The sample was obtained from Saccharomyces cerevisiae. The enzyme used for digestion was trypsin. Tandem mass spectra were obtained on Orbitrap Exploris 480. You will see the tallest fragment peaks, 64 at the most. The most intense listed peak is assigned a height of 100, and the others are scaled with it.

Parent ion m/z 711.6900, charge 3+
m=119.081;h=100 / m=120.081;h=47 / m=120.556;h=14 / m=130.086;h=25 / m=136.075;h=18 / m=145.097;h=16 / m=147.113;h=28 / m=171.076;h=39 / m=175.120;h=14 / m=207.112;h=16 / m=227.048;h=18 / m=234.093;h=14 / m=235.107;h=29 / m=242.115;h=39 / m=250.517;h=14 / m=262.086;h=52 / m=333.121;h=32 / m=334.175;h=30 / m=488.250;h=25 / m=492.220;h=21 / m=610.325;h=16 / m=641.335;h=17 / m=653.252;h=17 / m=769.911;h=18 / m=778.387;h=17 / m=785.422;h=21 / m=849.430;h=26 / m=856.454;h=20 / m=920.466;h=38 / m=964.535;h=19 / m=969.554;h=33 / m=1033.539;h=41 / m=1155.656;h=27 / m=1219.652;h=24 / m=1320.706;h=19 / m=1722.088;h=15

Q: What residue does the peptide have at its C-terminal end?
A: The residue is lysine (K).

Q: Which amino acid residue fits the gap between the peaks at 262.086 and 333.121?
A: The spacing comes out at 71.035. That corresponds to alanine (A), residue mass 71.037.

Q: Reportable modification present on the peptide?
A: Yes. To be listed: carbamidomethylation on C2 and oxidation on M15.

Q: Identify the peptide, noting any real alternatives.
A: TC(cam)AYVAFTSVLAAHM(ox)YAIK (firm, 99%)

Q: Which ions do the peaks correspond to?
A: 120.081 [imm. F], 130.086 [y1-NH3+], 136.075 [imm. Y], 147.113 [y1+], 207.112 [int. AY-CO], 234.093 [a2+], 235.107 [int. AY], 262.086 [b2+], 333.121 [b3+], 334.175 [int. AYV], 610.325 [y11++], 641.335 [y5+], 769.911 [y14++], 778.387 [y6+], 849.430 [y7+], 920.466 [y8+], 969.554 [y9-CH4SO+], 1033.539 [y9+], 1155.656 [y11-CH4SO+], 1219.652 [y11+], 1320.706 [y12+]

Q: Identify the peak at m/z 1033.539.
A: What appears at m/z 1033.539 is y9+, namely the last 9 residues (LAAHMYAIK), charge 1+.

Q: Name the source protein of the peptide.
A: Heme A synthase COX15 (COX15, P40086), residues 370 to 388.